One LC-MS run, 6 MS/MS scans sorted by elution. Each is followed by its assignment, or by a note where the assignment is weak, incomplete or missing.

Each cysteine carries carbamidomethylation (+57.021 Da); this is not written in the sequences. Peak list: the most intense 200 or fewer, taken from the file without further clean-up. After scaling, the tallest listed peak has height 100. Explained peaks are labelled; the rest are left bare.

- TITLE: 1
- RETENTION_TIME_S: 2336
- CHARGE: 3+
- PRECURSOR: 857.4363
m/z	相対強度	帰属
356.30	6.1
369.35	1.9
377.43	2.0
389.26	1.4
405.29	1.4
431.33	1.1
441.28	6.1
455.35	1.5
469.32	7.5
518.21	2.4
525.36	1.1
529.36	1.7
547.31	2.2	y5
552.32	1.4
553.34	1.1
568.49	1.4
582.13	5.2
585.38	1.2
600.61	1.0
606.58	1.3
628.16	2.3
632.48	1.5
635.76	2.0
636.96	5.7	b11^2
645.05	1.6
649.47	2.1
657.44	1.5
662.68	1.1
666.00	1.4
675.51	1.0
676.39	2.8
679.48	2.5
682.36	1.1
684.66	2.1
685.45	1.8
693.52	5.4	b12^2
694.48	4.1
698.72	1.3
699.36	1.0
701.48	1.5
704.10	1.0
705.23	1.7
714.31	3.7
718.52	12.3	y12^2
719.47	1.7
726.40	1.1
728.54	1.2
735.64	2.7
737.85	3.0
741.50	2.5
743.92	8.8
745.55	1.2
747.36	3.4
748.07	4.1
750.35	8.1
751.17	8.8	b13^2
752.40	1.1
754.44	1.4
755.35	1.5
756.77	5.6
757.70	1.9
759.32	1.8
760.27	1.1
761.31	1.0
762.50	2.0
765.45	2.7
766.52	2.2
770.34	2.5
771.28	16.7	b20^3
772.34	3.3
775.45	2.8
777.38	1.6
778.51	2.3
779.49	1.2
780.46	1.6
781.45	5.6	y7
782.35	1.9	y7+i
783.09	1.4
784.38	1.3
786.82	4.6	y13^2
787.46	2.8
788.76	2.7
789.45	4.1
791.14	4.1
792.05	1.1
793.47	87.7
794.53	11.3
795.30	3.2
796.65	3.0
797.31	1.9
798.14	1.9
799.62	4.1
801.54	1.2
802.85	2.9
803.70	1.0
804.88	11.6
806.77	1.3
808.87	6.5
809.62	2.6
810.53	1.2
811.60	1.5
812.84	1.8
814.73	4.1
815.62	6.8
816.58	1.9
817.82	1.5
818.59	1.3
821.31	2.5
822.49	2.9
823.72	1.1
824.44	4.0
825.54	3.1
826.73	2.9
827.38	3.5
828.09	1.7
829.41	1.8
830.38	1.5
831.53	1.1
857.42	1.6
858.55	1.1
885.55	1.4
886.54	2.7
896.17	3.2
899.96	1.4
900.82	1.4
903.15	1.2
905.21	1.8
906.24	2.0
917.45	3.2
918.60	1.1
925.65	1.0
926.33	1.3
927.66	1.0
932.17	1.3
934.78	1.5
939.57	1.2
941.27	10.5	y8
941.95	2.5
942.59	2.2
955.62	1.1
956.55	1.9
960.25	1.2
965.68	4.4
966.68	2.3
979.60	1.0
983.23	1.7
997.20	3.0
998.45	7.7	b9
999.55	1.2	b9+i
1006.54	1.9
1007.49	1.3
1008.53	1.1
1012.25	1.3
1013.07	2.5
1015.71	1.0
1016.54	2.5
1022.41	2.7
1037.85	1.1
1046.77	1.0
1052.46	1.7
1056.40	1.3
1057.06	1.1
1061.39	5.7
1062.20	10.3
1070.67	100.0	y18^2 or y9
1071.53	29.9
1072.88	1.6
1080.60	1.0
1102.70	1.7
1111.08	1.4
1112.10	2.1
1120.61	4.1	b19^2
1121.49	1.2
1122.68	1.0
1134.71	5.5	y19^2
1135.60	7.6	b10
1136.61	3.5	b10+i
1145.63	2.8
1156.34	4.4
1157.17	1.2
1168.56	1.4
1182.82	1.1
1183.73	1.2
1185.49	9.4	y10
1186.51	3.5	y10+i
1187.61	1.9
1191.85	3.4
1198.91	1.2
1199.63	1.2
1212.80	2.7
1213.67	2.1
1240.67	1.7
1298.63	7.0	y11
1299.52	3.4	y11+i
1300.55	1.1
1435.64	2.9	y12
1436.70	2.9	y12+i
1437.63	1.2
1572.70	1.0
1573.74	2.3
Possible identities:
* TSNKPLMIIHHLDECPHSQ[+0.9840]ALK (confidence 0.90)
Precursor mass error: +3.5 ppm
Bonds covered: 11 of 21
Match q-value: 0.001
Species: Homo sapiens

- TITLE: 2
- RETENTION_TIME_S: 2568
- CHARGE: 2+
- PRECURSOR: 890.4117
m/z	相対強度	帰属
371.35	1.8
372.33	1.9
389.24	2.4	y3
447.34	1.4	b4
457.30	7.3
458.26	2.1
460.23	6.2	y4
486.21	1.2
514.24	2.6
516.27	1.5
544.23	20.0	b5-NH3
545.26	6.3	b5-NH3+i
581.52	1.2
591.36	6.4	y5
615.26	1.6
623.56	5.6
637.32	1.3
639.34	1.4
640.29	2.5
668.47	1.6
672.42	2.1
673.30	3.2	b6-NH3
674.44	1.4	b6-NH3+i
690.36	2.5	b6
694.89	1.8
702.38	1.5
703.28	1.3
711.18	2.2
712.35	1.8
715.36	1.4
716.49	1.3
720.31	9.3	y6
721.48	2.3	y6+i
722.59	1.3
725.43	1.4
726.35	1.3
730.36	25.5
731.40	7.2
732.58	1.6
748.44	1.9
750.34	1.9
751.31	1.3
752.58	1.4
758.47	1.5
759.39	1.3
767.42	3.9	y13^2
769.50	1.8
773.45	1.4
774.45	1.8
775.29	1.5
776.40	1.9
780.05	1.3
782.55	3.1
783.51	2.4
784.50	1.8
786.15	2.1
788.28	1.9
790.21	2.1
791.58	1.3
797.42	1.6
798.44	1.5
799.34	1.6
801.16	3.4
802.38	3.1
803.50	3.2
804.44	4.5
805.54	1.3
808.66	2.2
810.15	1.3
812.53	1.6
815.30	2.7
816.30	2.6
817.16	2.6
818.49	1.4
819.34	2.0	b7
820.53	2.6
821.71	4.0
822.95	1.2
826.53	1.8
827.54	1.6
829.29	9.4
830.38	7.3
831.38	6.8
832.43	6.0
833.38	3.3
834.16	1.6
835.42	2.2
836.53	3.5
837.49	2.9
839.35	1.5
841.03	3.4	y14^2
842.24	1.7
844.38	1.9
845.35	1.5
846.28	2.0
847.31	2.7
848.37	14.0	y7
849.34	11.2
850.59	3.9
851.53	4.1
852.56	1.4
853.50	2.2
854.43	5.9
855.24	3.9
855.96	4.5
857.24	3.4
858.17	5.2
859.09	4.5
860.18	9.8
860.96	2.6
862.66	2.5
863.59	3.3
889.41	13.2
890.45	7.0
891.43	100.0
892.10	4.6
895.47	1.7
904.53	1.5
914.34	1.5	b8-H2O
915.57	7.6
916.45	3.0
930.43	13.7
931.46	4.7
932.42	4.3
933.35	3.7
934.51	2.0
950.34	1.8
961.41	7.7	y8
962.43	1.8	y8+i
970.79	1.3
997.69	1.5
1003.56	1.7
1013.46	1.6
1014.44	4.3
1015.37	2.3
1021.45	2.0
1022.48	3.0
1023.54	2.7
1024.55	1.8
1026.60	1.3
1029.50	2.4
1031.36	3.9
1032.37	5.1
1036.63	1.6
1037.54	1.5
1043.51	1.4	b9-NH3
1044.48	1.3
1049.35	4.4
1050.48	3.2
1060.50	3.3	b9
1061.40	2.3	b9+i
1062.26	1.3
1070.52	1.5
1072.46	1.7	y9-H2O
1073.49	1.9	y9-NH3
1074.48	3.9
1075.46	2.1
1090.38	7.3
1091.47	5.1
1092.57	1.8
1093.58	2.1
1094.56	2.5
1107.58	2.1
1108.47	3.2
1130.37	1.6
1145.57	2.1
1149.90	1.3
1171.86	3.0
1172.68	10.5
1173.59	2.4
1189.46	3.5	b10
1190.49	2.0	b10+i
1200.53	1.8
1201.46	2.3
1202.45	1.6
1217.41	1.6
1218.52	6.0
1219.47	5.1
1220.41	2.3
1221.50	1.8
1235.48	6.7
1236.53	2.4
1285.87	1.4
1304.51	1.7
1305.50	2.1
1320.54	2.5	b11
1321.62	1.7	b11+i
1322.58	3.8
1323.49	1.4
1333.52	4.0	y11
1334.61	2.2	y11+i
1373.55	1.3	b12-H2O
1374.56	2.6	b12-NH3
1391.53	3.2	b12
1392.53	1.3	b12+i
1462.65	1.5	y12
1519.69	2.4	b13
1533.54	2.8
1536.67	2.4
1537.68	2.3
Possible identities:
* VFAQ[+0.9840]NEEIQEMAQNK (confidence 0.75)
* VFAQN[+0.9840]EEIQEMAQNK (confidence 0.20)
Species: Homo sapiens

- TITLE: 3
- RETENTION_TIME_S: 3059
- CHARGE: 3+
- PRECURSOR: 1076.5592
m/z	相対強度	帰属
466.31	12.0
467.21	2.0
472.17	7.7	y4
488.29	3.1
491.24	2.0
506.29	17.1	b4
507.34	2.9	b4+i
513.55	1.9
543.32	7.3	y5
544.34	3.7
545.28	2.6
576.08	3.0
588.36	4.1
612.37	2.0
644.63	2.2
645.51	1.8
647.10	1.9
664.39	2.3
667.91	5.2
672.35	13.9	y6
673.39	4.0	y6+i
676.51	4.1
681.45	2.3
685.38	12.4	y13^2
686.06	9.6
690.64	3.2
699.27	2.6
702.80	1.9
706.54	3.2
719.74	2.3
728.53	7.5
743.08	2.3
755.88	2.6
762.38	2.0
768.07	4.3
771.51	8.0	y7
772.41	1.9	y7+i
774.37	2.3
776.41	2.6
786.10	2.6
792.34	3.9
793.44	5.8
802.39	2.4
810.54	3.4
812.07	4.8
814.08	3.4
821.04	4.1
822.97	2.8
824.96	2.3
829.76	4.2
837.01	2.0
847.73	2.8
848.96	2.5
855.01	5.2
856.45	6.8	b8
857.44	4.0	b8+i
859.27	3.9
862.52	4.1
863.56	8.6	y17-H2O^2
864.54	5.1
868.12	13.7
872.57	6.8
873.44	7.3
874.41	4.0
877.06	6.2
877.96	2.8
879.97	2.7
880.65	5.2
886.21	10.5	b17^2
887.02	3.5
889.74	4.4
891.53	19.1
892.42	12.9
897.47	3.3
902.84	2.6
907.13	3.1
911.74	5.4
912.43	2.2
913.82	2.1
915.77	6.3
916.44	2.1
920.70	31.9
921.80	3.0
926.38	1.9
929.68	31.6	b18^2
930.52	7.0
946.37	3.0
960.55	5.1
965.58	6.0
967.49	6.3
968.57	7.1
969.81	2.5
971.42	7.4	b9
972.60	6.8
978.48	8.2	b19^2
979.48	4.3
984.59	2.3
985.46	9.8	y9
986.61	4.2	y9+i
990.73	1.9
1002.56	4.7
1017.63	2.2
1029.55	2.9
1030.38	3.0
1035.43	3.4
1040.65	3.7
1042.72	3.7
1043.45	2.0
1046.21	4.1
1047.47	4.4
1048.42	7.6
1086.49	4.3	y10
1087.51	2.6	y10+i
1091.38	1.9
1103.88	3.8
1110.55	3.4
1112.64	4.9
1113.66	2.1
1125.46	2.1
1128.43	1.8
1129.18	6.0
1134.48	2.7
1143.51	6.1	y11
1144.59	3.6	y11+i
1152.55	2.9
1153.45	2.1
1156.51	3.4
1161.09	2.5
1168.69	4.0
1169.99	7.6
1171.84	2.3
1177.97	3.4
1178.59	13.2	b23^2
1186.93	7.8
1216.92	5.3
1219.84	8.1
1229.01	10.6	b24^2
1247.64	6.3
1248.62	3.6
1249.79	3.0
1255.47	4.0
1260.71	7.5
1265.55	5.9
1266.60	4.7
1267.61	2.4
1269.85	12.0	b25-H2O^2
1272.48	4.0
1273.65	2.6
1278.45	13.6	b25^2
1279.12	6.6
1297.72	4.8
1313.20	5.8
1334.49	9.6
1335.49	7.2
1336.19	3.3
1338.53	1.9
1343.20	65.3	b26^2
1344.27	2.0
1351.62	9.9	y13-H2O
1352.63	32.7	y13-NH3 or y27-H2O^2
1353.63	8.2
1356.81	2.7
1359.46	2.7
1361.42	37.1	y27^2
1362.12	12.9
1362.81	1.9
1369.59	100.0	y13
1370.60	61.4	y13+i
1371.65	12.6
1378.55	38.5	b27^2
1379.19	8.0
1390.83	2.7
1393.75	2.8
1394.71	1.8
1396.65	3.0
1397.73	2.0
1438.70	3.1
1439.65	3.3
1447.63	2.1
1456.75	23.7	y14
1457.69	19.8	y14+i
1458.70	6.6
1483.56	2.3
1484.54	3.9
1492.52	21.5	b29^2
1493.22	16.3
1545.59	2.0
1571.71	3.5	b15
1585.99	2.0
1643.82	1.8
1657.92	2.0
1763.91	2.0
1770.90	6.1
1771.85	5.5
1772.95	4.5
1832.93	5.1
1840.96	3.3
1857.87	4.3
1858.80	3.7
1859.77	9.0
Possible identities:
* KYTLPPGVDPTQ[+0.9840]VSSSLSPEGTLTVEAPMPK (confidence 0.75)
* KYTLPPGVDPTQVSSSLSPEGTLTVEAPMPK at M+1 (confidence 0.10)
Species: Homo sapiens

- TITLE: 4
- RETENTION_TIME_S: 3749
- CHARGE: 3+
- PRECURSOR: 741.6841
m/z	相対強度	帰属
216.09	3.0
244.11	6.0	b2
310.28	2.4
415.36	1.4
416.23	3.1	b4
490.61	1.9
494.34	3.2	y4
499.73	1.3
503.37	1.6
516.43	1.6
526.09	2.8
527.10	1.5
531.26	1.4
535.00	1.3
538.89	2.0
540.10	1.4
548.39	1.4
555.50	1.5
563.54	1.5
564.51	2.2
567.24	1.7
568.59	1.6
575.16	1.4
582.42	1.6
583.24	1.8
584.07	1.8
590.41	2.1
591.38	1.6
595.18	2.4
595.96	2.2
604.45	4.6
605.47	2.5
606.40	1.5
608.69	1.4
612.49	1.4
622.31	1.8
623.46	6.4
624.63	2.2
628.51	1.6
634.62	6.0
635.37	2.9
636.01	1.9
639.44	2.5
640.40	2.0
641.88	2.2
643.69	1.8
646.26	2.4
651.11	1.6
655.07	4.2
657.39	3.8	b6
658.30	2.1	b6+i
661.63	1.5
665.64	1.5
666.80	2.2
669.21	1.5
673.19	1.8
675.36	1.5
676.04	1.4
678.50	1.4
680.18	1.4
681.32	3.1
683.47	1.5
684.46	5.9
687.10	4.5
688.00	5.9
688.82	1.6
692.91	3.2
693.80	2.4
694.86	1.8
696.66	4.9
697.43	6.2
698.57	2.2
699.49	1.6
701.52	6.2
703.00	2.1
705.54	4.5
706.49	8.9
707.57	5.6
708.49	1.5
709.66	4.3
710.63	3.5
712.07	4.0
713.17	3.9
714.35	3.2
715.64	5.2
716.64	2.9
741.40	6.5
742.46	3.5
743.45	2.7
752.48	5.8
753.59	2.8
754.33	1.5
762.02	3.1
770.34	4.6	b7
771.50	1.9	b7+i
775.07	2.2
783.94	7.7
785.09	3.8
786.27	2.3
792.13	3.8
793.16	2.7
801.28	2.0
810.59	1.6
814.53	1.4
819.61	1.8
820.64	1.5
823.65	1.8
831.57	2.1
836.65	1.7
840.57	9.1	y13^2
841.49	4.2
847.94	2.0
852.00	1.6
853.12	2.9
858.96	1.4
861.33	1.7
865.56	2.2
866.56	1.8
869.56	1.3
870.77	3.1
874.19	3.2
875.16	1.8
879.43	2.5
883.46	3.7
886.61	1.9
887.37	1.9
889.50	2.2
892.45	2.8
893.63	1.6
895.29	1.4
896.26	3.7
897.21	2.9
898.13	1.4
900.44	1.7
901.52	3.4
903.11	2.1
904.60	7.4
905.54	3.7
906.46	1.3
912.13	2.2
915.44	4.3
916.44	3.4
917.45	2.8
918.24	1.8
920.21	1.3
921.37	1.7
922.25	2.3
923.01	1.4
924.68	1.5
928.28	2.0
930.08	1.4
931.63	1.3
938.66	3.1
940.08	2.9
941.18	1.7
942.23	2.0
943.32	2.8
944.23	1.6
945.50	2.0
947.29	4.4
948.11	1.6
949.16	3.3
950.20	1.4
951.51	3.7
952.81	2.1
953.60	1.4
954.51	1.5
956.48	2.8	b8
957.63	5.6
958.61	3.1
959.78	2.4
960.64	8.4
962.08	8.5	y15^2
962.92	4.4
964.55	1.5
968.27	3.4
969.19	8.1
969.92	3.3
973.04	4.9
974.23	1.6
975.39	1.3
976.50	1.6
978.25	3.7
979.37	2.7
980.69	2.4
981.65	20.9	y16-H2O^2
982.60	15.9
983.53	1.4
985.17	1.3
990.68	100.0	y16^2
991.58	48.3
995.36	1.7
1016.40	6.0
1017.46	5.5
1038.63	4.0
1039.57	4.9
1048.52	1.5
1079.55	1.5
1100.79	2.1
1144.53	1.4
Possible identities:
* GWGDQLIWTQTYEEALYK, carrying a sodium ion in place of a proton (+21.982 Da) at an undetermined site (confidence 0.90)
Species: Homo sapiens

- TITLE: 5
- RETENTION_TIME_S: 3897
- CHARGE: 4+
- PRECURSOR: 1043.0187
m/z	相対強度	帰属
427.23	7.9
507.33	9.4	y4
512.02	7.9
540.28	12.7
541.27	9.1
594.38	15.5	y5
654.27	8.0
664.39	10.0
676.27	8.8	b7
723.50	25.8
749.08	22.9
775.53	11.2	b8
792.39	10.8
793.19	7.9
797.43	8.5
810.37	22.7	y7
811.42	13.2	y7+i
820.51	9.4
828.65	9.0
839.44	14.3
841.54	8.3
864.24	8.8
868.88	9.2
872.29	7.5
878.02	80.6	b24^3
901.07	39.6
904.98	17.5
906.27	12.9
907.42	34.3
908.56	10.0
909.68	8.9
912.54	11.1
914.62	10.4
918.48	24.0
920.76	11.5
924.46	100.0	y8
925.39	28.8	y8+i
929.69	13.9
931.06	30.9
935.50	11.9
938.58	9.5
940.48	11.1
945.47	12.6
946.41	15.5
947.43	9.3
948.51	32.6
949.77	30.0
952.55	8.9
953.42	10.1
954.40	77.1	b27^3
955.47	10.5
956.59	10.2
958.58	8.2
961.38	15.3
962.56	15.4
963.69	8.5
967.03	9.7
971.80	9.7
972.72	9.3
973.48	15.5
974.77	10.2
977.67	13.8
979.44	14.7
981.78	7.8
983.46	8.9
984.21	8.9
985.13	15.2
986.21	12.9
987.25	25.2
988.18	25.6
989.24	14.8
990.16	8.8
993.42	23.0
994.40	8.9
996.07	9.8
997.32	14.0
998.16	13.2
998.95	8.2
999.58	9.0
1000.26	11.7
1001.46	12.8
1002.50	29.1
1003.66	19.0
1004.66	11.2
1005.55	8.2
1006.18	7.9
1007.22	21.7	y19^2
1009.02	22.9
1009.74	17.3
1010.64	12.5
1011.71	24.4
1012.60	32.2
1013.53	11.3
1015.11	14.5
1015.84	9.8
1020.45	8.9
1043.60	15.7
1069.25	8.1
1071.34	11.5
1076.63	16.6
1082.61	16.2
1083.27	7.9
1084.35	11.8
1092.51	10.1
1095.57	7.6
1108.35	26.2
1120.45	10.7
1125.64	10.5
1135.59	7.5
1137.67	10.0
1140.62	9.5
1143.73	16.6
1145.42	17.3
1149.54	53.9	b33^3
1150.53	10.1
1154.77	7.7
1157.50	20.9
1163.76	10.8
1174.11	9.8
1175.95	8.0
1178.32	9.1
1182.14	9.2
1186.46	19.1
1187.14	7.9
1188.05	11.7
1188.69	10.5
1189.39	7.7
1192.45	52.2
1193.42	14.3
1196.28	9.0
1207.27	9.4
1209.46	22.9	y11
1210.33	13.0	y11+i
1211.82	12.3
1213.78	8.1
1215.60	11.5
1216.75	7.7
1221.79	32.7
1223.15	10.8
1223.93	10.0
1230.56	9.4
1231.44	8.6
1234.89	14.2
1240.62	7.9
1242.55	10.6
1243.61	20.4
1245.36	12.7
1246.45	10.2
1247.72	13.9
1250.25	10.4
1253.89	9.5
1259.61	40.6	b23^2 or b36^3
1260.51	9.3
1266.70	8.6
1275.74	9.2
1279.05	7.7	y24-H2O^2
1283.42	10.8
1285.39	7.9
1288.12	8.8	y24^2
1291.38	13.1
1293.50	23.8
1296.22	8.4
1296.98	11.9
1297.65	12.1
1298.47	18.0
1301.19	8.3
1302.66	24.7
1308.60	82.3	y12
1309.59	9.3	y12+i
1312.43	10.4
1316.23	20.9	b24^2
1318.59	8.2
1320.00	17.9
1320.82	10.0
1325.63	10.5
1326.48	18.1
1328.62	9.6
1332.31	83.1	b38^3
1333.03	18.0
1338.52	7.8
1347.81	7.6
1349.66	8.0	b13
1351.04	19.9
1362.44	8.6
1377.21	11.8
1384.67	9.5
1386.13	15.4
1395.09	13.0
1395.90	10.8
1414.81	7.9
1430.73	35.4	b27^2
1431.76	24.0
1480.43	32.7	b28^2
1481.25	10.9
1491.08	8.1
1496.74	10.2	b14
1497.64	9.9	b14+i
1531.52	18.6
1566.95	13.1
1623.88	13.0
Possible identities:
* AALPSHVVTMLDNFPTNLHPM[+15.9949]SQLSAAVTALNSESNFAR at M+1 (confidence 0.75)

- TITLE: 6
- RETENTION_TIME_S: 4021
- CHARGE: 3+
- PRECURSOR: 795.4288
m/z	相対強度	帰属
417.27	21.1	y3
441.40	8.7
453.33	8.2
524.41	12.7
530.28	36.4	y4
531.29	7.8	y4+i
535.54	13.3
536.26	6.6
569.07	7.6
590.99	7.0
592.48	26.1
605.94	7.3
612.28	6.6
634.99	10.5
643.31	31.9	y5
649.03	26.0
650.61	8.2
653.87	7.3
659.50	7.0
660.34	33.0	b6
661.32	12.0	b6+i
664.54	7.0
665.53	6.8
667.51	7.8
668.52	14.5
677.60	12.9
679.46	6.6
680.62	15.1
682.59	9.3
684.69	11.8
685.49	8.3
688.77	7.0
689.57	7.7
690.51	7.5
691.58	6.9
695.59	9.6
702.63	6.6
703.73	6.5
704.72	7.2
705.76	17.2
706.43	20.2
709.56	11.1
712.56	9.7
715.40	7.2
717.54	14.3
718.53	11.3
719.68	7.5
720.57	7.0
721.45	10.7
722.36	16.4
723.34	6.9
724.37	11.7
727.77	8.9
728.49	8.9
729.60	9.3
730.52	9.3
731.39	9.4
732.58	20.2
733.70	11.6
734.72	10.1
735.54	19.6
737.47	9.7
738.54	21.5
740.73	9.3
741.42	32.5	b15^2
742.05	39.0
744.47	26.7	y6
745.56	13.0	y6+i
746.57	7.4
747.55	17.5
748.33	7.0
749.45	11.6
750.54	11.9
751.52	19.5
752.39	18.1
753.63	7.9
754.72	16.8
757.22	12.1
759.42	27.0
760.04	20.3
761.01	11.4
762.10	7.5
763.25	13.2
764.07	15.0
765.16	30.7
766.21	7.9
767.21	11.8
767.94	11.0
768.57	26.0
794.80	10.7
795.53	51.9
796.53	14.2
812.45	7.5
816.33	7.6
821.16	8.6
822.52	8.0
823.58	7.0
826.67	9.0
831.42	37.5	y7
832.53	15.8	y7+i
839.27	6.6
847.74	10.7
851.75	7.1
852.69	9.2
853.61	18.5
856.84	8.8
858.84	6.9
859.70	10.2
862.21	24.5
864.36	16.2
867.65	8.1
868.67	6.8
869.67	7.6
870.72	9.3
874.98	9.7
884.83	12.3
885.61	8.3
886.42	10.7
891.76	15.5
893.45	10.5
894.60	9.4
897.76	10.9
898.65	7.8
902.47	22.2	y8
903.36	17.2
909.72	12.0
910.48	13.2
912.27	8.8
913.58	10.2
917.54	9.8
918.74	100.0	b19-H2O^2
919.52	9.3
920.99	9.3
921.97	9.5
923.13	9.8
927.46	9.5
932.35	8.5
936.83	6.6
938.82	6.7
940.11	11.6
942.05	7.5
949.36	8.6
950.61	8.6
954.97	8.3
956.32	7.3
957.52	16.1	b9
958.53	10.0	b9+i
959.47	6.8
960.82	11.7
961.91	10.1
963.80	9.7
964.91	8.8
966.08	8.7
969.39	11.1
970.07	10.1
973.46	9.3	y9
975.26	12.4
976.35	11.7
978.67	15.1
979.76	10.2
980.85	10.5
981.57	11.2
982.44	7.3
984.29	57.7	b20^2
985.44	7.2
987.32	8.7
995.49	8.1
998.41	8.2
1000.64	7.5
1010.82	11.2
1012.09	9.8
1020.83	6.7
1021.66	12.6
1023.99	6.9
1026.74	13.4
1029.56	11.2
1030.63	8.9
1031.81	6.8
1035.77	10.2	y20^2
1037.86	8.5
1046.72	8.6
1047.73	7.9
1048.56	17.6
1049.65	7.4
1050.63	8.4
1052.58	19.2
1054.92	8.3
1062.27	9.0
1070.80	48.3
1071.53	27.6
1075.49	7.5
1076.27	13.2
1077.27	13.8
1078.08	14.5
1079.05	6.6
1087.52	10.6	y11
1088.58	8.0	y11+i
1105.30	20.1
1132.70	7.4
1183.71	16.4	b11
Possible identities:
* NAQM[+15.9949]AQSPILLLGGAASTLLQNR at M+1 (confidence 0.70)
* N[+0.9840]AQM[+15.9949]AQSPILLLGGAASTLLQNR (confidence 0.10)
* NAQ[+0.9840]M[+15.9949]AQSPILLLGGAASTLLQNR (confidence 0.05)
Species: Homo sapiens

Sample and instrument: The sample was taken from Homo sapiens. Sample conditions: strain: T47D; material: cell lysate pull-down eluate; medium: DMEM high glucose with 10% fetal bovine serum. Proteins were subjected to digestion with trypsin. Precursors were fragmented using CID; instrument: LTQ Orbitrap Velos. Fragment m/z values are accurate only to about 0.5.